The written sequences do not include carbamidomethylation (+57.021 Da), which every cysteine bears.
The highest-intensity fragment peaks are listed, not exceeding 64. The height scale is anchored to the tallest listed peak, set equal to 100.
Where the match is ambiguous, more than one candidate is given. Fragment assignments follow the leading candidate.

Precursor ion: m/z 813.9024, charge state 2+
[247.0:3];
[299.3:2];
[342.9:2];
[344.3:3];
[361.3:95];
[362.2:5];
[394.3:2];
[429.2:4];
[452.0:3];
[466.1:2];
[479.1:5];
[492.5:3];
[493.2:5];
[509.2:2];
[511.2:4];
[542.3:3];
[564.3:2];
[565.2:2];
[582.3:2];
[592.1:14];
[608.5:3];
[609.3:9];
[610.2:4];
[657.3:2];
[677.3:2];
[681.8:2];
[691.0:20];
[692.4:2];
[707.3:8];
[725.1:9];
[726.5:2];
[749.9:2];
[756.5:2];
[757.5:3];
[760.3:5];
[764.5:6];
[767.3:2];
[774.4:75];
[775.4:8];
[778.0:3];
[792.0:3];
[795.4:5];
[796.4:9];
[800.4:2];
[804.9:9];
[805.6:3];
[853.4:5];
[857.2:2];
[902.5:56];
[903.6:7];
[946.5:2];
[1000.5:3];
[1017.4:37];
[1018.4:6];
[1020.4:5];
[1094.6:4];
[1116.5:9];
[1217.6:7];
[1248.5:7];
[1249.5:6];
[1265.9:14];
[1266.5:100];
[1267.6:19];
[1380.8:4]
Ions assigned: 247.0: b2, 344.3: y2-NH3, 361.3: y2, 362.2: y2 isotope, 452.0: y7++, 493.2: b4-H2O, 511.2: b4, 582.3: a5, 592.1: b5-H2O, 609.3: y10++, 677.3: y5, 691.0: y11++, 707.3: b6-H2O, 725.1: b6, 764.5: y12++, 774.4: y6, 775.4: y6 isotope, 804.9: p-H2O++, 853.4: b7, 902.5: y7, 903.6: y7 isotope, 1000.5: y8-NH3, 1017.4: y8, 1018.4: y8 isotope, 1020.4: b9-NH3, 1116.5: y9, 1217.6: y10, 1248.5: b11-H2O, 1266.5: b11, 1267.6: b11 isotope, 1380.8: y11
Proposed peptide: VFYTVDKPSNDWR
Match confidence: very strong
Molecular formula: C75H107N19O22 | Calculated monoisotopic mass: 1625.7838 Da | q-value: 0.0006 | Source protein: NADH-cytochrome b5 reductase (Os01g0174300, Q0JQA1) | Location: 233-245 | Stretches of unproven order: S9-D11, W12-R13

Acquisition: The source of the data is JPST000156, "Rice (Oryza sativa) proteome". The material is from Oryza sativa. Sample details: material: undifferentiated cultured cells; extract: tryptic digest; fraction: IEF fraction 4. Cleaved with trypsin. The mass spectrometer used for acquisition was LTQ Orbitrap. MS2 resolution: low (0.5 m/z tolerance).